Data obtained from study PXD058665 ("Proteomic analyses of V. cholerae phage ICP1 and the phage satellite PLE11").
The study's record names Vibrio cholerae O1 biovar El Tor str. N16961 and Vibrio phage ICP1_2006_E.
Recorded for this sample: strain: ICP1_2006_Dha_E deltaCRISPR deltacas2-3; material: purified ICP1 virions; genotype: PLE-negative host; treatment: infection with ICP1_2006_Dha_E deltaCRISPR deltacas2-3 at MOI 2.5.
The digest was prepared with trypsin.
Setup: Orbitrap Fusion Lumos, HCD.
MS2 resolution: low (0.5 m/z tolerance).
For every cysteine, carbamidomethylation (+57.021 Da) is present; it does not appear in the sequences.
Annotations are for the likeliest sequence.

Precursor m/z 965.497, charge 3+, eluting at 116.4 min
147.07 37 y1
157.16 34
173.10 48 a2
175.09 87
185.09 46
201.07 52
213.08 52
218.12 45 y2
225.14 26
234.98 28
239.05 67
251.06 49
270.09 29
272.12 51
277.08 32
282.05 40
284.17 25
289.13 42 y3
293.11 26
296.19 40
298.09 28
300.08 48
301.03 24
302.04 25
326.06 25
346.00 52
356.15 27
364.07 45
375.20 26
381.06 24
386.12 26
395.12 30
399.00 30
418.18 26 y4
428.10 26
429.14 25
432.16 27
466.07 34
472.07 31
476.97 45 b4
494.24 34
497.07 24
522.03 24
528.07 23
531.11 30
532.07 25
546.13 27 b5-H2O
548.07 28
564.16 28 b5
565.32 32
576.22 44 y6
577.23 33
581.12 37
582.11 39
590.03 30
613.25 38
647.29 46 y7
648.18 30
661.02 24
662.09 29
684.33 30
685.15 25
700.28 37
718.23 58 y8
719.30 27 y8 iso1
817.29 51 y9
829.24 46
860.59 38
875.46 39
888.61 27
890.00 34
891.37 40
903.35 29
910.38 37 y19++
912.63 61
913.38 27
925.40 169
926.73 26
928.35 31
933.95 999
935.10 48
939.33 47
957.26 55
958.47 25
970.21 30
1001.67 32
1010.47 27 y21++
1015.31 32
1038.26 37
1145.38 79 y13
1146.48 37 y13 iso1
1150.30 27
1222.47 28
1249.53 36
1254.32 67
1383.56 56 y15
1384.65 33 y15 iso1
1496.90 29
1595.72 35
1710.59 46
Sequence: LSM[+15.9949]ESVLVTVTATM[+31.9898]THGSALVAAGTEAAK - 0.85
Modified residues: oxidation on M3 and dioxidation on M14; Theoretical neutral mass: 2893.4413 Da; Intensity explained: 17%; Bonds covered: 14 of 28; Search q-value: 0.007; Protein match: Uncharacterized protein ORF123 (ORF123, F1D1E6); Measured neutral mass: 2893.469 Da